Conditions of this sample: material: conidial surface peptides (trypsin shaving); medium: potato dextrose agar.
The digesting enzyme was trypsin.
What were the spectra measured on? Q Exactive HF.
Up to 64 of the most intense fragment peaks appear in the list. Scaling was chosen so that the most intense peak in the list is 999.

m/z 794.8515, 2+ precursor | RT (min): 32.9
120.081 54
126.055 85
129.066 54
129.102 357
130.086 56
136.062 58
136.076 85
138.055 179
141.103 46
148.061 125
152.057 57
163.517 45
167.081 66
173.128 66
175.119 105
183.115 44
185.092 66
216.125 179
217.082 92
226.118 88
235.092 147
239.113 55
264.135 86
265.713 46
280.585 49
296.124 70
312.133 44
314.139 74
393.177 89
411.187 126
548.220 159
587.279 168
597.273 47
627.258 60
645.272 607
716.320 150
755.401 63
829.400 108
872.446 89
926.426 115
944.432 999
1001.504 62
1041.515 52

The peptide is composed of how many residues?
14 amino acid residues.

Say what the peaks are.
148.061: y(1) | 167.081: internal-PS-H2O | 185.092: internal-PS | 217.082: y(2)-H2O | 235.092: y(2) | 411.187: internal-PPSE | 548.220: y(5) | 587.279: b(5) | 627.258: y(6)-H2O | 645.272: y(6) | 716.320: b(6) | 829.400: b(7) | 926.426: b(8)-H2O | 944.432: b(8)

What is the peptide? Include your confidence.
* VSREDELDPPSESE: 0.99

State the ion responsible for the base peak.
The peak at m/z 944.432 belongs to b(8), i.e. the first 8 residues (VSREDELD), charge 1+.

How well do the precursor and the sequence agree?
m/z calculated: 794.8523. Resulting error: -1.0 ppm.

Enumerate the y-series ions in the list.
y1, y2, y5 and y6.